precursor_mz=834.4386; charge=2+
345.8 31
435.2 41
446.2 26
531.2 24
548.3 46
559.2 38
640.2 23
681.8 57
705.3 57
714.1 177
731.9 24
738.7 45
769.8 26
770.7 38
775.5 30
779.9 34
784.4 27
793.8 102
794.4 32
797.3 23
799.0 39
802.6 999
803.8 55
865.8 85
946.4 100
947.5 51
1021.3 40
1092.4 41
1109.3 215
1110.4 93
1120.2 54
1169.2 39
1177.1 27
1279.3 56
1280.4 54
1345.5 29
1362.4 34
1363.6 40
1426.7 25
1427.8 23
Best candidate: (cam)-ALM(ox)GLYNGQVLC(cam)KK
Match confidence: 65%
Could also be: none of these (prob. 35%)
Measured neutral mass: 1666.863 Da
Annotated peaks:
* 1109.3 = y9
* 714.1 = y12^2+
* 946.4 = y8
* 1110.4 = y9 13C
* 947.5 = y8 13C
* 548.3 = y4
* 435.2 = y3
* 1021.3 = b9
* 559.2 = b5
* 775.5 = y6
* 446.2 = b4
* 1426.7 = y12
* 1427.8 = y12 13C
* 640.2 = y11^2+

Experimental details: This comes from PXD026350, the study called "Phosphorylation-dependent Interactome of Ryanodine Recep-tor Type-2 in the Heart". The sample analysed here came from Mus musculus. Sample conditions: material: heart ventricle lysate. Protease used: trypsin. Fragmentation by CID; spectra measured on LTQ Orbitrap Discovery. Fragments were measured at unit resolution, so match them within 0.5 m/z.